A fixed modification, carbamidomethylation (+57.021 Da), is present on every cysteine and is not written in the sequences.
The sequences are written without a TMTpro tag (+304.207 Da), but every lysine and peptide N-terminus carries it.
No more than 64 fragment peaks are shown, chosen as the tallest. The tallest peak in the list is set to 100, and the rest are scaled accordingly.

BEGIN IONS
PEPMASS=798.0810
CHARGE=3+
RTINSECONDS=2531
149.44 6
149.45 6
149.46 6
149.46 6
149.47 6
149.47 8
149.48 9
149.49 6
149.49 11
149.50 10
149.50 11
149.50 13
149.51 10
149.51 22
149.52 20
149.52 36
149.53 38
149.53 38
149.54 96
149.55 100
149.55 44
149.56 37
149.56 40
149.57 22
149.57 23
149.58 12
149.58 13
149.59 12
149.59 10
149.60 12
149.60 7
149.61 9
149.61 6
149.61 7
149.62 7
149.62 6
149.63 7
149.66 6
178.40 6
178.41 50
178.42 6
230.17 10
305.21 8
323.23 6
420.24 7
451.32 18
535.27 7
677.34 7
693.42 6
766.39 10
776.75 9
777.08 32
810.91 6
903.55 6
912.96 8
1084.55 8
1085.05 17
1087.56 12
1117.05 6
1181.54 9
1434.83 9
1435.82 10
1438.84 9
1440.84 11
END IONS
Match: none found
Measured neutral mass: 2391.221 Da

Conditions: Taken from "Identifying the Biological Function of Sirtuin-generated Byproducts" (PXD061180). The sample comes from Homo sapiens. Sample conditions: strain: HCT116; material: cell lysate; extract: soluble fraction after 48-58 °C heat gradient; multiplexed treatments: water control, O-acetyl-ADP-ribose, ADP-ribose, nicotinamide, NAD, AMP (1 mM each). The proteins had been digested by trypsin. The instrument in this experiment was Orbitrap Fusion Lumos; ions were fragmented by HCD.